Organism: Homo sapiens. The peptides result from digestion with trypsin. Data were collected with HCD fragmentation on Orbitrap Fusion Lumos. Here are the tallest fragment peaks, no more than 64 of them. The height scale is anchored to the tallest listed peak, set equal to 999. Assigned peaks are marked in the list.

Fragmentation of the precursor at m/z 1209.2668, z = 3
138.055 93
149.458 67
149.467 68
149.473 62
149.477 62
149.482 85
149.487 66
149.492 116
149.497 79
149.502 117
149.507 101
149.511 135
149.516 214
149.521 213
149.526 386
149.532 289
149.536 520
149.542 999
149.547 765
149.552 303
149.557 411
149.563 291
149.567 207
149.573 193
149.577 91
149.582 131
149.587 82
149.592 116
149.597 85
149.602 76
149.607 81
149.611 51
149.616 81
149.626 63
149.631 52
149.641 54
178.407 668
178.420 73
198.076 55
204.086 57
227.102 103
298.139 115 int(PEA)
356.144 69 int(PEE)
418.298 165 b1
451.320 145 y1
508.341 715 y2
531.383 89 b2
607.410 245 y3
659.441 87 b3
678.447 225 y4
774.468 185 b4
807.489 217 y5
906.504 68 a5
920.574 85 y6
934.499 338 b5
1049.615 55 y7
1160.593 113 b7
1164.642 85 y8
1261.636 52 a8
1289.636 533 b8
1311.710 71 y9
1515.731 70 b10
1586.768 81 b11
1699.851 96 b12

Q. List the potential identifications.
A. [TMTpro]-ILQDC[Carbamidomethyl]PEEPEAINDEEQFDEIEAVGK[TMTpro], confident, 99%

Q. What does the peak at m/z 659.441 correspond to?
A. The signal at m/z 659.441 is annotated b3: the first 3 residues (ILQ), charge 1+.